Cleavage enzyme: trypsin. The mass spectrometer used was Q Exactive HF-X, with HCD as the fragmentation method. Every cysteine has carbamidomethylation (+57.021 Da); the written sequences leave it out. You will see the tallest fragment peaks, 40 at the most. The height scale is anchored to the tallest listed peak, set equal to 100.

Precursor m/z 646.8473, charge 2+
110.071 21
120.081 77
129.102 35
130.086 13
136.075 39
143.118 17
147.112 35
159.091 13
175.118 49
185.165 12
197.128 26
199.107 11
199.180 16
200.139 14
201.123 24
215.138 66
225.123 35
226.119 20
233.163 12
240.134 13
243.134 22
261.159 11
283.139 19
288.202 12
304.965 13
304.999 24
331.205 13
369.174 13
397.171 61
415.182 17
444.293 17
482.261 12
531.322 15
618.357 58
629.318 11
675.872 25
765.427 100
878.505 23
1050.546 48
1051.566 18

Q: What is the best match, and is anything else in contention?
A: ELGDIFSSIGVR
Probability correct: 0.99
Next best: none in contention

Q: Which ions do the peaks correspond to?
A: 120.081: Imm-F | 175.118: y1 | 201.123: int SI | 215.138: a2 | 225.123: b2-H2O | 233.163: int IF-CO | 243.134: b2 | 261.159: int IF | 331.205: y3 | 397.171: b4-H2O | 415.182: b4 | 444.293: y4 | 531.322: y5 | 618.357: y6 | 765.427: y7 | 878.505: y8 | 1050.546: y10

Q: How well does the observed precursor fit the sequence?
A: The error is +2.2 ppm, given a calculated m/z of 646.8459.